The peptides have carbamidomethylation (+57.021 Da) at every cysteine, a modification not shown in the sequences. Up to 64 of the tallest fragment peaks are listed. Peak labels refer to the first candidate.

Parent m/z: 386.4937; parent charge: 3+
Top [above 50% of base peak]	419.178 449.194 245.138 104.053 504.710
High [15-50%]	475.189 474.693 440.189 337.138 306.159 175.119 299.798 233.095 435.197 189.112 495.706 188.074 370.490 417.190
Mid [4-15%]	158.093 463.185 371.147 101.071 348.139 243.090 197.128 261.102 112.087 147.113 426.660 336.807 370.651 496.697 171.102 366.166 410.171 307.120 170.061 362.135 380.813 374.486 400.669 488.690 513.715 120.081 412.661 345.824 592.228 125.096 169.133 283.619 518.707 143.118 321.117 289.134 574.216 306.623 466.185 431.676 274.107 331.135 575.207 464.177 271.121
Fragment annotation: {"y_7++": 449.194, "immonium M": 104.053, "y_8-H2O++": 504.710, "y_7-H2O++": 440.189, "y_2": 306.159, "y_1": 175.119, "y_7+++": 299.798, "a_2": 233.095, "y_3": 435.197, "y_3-H2O": 417.190, "y_1-NH3": 158.093, "int(PVVE[Cation:Ca])": 463.185, "immonium R-NH3": 112.087, "y_6++": 400.669, "y_8++": 513.715, "int(PVVE[Cation:Ca]E)": 592.228, "y_2-NH3": 289.134}
Potential peptides: {"MEPVVEEMR + a calcium ion in place of two protons (+37.947 Da) (site open)": "90%"}
From protein: Apolipoprotein A-I (APOA1, B5XBH3) | Protein positions: 161-169 | Species: Salmo salar

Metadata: The biological source of the sample is Salmo salar. Recorded for this sample: material: blood serum. The protease here was trypsin. Peptides were fragmented with HCD and the spectra were recorded on Q Exactive.